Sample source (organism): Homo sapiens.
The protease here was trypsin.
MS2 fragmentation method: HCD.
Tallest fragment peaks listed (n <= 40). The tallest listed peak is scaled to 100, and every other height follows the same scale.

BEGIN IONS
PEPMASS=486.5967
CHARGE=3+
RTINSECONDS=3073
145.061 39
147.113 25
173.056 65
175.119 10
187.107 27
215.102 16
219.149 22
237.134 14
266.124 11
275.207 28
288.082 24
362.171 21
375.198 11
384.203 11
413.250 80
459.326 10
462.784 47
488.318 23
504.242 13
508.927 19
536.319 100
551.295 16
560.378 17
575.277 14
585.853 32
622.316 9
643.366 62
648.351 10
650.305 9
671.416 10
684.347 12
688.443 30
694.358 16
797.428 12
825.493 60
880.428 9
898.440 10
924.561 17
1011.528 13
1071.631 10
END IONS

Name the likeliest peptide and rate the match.
(+43.01)-EDVFVHQTAIKK
Confidence: 0.99

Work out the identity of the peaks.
{"y9^2": 536.32, "y7^2": 413.25, "b1": 173.06, "y11^2": 643.37, "y7": 825.49, "y8^2": 462.78, "a1": 145.06, "y10^2": 585.85, "y2": 275.21, "internal-DV-28": 187.11, "y1": 147.11, "b2": 288.08, "internal-DVF": 362.17, "y8": 924.56, "y5": 560.38, "internal-DV": 215.10, "internal-VH": 237.13, "internal-FVH": 384.20, "internal-HQ": 266.12, "y4": 459.33, "y9": 1071.63}

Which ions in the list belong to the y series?
y1, y2, y4, y5, y7, y8, y9, y10 and y11.

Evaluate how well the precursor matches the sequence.
We calculate m/z 486.5964, so the error is +0.6 ppm.